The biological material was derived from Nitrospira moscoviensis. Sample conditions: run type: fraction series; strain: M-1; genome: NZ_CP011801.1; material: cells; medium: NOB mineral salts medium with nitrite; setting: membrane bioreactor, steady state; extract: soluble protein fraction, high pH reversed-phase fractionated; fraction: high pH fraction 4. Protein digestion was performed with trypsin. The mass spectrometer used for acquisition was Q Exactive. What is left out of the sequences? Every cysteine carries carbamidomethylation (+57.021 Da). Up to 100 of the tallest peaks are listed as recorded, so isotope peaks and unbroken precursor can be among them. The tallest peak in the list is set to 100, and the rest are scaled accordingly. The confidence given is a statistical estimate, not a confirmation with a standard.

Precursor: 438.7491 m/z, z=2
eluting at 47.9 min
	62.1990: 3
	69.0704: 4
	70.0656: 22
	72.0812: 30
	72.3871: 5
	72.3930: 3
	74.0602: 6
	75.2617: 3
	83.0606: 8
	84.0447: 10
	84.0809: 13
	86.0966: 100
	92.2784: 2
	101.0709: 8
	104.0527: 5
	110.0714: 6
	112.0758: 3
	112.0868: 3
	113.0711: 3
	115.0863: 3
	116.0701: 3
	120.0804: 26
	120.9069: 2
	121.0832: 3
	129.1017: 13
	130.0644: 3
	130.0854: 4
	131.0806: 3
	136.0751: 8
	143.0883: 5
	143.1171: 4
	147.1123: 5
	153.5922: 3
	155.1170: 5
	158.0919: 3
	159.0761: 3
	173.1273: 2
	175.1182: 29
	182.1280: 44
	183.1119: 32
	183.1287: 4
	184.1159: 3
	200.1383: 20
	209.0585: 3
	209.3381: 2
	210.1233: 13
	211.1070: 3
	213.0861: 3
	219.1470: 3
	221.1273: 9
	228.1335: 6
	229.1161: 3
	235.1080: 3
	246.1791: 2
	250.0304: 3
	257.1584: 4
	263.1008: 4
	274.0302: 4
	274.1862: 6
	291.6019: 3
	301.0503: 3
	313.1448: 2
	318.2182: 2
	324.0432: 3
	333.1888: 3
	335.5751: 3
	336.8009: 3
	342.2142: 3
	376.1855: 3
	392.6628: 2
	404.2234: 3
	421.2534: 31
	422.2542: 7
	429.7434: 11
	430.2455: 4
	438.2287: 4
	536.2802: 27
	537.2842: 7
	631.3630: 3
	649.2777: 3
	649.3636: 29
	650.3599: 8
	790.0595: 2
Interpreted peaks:
* 175.1182 = y1 +R
* 274.1862 = y2 +V
* 421.2534 = y3 +F
* 536.2802 = y4 +D
* 649.3636 = y5 +L
* 228.1335 = b2 +QV
* 158.0919 = y1-NH3
* 257.1584 = y2-NH3
* 404.2234 = y3-NH3
* 210.1233 = b2-H2O
* 211.1070 = b2-NH3
* 101.0709 = a1
* 200.1383 = a2
* 429.7434 = parent-H2O²⁺
* 229.1161 = int(LD)
* 235.1080 = int(DF-CO)
* 263.1008 = int(DF)
* 376.1855 = int(LDF)
* 72.0812 = imm(V)
* 84.0447 = imm(Q-NH3)
* 86.0966 = imm(L/I)
* 112.0868 = imm(R-NH3)
* 120.0804 = imm(F)
* 121.0832 = imm(F)+i
* 422.2542 = y3+i
* 430.2455 = parent-H2O²⁺+i
* 537.2842 = y4+i
Interpretation: QVLDFVR
Match probability: 99%
Other contenders: none close
Calculated monoisotopic mass: 875.4865 Da
Mass error: -3.3 ppm
Explained intensity: 56%
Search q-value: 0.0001
Taxon: Nitrospira moscoviensis
Order not fixed by the main ion series: Q1-V2